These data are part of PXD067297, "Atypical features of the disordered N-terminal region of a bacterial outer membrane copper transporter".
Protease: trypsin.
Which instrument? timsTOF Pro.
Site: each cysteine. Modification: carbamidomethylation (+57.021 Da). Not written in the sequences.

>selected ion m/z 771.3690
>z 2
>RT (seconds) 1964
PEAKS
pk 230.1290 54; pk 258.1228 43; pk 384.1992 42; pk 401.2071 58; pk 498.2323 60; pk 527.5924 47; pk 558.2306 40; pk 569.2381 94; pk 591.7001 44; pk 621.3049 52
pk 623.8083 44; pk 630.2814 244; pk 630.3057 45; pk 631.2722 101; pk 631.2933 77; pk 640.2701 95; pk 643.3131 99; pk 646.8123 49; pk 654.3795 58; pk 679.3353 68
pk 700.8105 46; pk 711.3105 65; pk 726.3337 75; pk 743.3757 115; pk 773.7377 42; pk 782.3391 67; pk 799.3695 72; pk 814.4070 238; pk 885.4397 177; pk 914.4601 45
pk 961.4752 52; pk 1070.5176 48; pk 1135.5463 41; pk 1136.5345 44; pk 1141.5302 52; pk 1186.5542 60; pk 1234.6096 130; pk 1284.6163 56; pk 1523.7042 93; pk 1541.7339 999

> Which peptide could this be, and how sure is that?
WAVDNAAALGGDPER, probability 99%

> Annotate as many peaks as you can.
630.28: y6; 814.41: y8; 885.44: y9; 1070.52: y11; 1284.62: y13; 258.12: b2; 799.37: b8; 1141.53: b12; 498.23: y4-H2O; 726.33: y7-NH3; 569.24: b5-NH3; 640.27: b6-NH3; 711.31: b7-NH3; 782.34: b8-NH3; 230.13: a2; 1541.73: parent

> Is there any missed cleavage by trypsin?
No missed cleavages.